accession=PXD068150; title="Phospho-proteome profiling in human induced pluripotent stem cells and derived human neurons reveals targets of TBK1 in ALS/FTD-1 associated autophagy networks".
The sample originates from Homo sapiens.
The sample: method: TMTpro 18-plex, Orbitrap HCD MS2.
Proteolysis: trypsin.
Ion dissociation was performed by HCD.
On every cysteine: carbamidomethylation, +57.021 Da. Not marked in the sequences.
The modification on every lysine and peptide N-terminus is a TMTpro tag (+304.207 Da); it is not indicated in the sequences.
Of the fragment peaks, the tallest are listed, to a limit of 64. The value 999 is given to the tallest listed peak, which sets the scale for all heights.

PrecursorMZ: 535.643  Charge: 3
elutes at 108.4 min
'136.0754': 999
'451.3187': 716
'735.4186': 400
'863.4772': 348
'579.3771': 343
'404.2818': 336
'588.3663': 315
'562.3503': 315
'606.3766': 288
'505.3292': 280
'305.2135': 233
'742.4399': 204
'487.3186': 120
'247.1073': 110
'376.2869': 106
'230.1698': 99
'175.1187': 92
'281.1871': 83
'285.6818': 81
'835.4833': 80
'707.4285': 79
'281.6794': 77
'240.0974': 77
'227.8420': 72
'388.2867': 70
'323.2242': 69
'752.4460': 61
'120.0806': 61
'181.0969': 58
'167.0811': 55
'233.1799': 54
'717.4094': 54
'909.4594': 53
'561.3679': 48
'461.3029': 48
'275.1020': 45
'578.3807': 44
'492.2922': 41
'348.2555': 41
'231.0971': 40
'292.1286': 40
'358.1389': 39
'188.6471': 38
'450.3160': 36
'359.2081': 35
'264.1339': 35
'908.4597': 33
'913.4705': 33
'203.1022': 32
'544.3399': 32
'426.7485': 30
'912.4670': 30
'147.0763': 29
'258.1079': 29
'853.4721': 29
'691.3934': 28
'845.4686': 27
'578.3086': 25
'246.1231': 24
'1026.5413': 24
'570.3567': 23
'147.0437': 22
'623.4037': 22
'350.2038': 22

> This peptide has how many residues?
The peptide has 8 residues.

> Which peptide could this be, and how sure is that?
VTTEQYQK
ID confidence: firm
Next best: none in contention

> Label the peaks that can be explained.
- 451.3187: y1
- 579.3771: y2
- 742.4399: y3
- 404.2818: b1
- 505.3292: b2
- 606.3766: b3
- 735.4186: b4
- 863.4772: b5
- 1026.5413: b6
- 561.3679: y2-H2O
- 562.3503: y2-NH3
- 281.6794: y2-NH3(2+)
- 853.4721: y4-NH3
- 487.3186: b2-H2O
- 588.3663: b3-H2O
- 717.4094: b4-H2O
- 845.4686: b5-H2O
- 376.2869: a1
- 578.3807: a3
- 707.4285: a4
- 835.4833: a5
- 203.1022: TT internal
- 231.0971: TE internal
- 240.0974: EQ-H2O internal
- 258.1079: EQ internal
- 264.1339: QY-CO internal
- 292.1286: QY internal
- 136.0754: Imm-Y
- 305.2135: whole tag

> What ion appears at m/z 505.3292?
At m/z 505.3292 the ion is b2, which denotes the first 2 residues (VT), charge 1+.

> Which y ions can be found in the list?
y1, y2 and y3.